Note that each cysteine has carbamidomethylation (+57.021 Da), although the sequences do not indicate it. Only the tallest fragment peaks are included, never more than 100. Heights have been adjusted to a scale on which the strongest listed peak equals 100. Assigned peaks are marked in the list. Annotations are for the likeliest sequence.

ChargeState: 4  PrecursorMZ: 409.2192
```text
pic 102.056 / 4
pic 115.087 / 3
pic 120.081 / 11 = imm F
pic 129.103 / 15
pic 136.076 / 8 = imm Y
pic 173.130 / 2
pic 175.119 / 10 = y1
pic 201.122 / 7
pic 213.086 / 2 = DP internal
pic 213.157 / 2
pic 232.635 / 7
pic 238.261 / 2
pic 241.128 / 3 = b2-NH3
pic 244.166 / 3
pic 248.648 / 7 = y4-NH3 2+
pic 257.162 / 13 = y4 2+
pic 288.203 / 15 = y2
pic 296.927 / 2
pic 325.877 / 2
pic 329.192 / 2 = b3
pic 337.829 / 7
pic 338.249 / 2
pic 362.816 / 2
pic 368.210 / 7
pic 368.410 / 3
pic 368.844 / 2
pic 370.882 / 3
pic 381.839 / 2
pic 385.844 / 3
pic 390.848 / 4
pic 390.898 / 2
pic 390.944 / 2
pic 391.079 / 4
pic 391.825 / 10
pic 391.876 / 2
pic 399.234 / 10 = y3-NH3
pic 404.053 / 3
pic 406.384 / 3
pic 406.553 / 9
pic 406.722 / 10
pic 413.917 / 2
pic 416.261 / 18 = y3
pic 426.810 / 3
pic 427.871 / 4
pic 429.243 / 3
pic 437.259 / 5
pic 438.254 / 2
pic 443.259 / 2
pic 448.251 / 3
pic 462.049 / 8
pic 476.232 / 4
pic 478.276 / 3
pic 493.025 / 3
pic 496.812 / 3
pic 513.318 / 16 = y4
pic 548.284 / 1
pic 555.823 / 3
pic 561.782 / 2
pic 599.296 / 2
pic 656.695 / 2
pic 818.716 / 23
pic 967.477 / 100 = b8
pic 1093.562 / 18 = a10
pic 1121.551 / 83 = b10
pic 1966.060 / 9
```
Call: TRAYGFRDPGPQLR
Assignment confidence: very likely
PTMs: none | Calculated mass: 1632.8485 Da | Share of listed intensity explained: 59% | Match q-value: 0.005 | Source protein: Chromogranin-A (Chga, P26339) | Measured neutral mass: 1632.848 Da

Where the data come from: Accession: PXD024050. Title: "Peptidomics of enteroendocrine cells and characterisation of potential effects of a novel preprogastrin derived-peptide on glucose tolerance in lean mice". The sample was taken from Mus musculus. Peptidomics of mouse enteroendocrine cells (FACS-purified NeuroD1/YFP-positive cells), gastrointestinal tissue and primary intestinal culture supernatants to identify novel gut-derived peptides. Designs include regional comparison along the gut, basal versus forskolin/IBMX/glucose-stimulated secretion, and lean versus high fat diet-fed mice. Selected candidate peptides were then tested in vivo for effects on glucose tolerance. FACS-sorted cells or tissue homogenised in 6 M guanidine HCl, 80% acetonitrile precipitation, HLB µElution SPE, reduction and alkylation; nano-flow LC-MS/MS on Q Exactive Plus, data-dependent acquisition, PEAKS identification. A protease was not used on the sample before the peptides were measured.